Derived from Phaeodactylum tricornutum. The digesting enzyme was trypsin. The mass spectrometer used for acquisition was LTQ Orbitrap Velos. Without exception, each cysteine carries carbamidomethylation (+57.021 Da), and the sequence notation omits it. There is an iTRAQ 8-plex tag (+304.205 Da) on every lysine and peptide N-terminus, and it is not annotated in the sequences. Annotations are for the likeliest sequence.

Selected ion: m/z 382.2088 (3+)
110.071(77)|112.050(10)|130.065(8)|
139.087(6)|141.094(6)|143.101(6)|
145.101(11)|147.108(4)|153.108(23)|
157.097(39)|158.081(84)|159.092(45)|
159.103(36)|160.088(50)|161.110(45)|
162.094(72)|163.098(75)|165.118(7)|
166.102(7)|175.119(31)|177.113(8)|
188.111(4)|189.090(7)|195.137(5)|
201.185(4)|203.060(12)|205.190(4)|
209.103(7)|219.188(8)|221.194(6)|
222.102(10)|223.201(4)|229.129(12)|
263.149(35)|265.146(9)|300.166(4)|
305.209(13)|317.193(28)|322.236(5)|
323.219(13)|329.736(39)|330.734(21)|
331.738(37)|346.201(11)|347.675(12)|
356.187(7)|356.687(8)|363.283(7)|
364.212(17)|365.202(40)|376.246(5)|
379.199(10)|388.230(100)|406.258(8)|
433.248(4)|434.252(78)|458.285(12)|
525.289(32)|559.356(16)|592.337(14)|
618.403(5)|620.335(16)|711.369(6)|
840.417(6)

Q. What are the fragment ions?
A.
* 388.230 = y4
* 434.252 = b1
* 110.071 = imm. H
* 159.092 = imm. W
* 263.149 = y5²⁺
* 525.289 = y5
* 175.119 = y1
* 317.193 = y3
* 620.335 = b2
* 592.337 = a2
* 347.675 = y6-NH3²⁺
* 229.129 = y2-NH3
* 379.199 = b3²⁺
* 406.258 = a1
* 356.187 = y6²⁺
* 209.103 = internal HA
* 711.369 = y6
* 300.166 = y3-NH3

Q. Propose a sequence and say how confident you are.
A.
- EWHAAAR	confident, 98%

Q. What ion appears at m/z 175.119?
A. m/z 175.119 is y1: the last residue (R), charge 1+.